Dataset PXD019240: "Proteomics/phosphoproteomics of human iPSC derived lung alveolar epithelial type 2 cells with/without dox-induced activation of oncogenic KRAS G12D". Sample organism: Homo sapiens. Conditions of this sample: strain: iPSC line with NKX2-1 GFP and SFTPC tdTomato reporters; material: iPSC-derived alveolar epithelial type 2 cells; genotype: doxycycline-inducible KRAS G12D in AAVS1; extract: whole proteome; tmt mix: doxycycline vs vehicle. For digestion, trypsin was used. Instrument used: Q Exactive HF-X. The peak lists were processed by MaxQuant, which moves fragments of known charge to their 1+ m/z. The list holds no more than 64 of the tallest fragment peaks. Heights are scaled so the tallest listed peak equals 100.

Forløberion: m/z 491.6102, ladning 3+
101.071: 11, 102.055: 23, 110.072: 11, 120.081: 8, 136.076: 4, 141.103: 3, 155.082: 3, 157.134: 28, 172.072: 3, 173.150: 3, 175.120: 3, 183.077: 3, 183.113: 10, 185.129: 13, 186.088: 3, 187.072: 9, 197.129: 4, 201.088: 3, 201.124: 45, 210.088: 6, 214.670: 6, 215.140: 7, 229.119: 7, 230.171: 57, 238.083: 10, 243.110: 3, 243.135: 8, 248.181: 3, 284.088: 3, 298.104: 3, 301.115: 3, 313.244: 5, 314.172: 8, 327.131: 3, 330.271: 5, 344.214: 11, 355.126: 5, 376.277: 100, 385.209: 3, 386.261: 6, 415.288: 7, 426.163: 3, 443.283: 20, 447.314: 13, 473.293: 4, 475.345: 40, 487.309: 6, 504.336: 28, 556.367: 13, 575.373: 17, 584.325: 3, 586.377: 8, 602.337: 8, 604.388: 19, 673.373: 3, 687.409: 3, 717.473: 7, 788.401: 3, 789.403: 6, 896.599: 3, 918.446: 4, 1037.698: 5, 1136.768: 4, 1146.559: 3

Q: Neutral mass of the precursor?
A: 1471.809 Da; that is (m/z − 1.00728) times 3.

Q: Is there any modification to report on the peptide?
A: Yes, record a TMT 6/10/11-plex tag on K12.

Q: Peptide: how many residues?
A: Number of residues: 12.

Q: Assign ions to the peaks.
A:
376.277,y1
475.345,y2
604.388,y3
717.473,y4
185.129,b2
314.172,b3
385.209,b4
586.377,y3-H2O
157.134,a2
243.110,int ANG
301.115,int NGE
102.055,imm. E
230.171,tag ion

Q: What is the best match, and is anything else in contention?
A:
1) ALEAANGELEVK(tmt) [confident, 99%]

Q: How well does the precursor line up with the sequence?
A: The calculated m/z equals 491.6101; accordingly, the error equals +0.2 ppm.

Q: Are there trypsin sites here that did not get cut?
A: None were missed.

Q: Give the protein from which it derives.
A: Keratin, type I cytoskeletal 19 (KRT19, P08727), residues 100 to 111.

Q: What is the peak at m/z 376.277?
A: You are looking at y1 at m/z 376.277, which corresponds to the last residue (K), charge 1+.